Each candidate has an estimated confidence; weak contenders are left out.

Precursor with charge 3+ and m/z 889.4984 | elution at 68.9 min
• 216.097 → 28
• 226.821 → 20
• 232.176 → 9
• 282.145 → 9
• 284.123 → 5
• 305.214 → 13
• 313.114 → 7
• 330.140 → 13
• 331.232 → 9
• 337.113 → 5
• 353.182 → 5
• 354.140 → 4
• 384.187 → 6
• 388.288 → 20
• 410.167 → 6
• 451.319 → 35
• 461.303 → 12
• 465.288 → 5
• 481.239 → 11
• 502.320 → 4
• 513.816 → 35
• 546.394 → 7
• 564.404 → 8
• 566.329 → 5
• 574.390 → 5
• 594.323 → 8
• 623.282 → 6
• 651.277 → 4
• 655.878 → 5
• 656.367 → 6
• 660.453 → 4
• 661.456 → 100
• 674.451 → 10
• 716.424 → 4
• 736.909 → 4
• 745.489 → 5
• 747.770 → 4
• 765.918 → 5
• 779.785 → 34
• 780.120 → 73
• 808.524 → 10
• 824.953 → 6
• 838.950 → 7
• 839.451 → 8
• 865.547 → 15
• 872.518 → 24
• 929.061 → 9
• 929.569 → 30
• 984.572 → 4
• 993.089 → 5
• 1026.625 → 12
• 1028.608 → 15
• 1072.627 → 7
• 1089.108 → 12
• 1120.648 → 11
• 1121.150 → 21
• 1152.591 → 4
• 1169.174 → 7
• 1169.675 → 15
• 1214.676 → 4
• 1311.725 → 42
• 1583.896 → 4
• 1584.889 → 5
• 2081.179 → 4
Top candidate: TNNPPSAQIK(+304.21)PGEYGFPLK(+304.21)
Est. probability: 0.99
PTMs: a TMTpro tag on K10 and a TMTpro tag on K19 | Elemental formula: C110[13C]14H194N26[15N]4O34 | Calculated monoisotopic mass: 2665.4725 Da | Mass error: +0.3 ppm | Explained intensity: 74% | Cleavages seen: 14 of 18 | Neutral mass: 2665.473 Da
Matched peaks: b2 (216.097) | int(PPS) (282.145) | int(PGE) (284.123) | whole tag (305.214) | b3-NH3 (313.114) | b3 (330.140) | y3^2 (331.232) | int(PPSA) (353.182) | int(PSAQ) (384.187) | b4-NH3 (410.167) | y1 (451.319) | int(PPSAQ) (481.239) | y2-H2O (546.394) | y2 (564.404) | int(PPSAQI) (594.323) | int(PGEYGF) (651.277) | y9^2 (656.367) | y3 (661.456) | int(QIK(+304.21)) (674.451) | int(K(+304.21)PGE) (716.424) | int(AQIK(+304.21)) (745.489) | y16^3 (779.785) | y16^3 M+1 (780.120) | y4 (808.524) | y5 (865.547) | y10^2 (872.518) | y11^2 (929.061) | int(PSAQIK(+304.21)) (929.569) | y12-NH3^2 (984.572) | y12^2 (993.089) | y6 (1028.608) | y15^2 (1120.648) | y15^2 M+1 (1121.150) | y16^2 (1169.174) | y16^2 M+1 (1169.675) | y8 (1214.676) | y9 (1311.725)

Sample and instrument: Digestion protease: trypsin. The mass spectrometer was Orbitrap Fusion Lumos.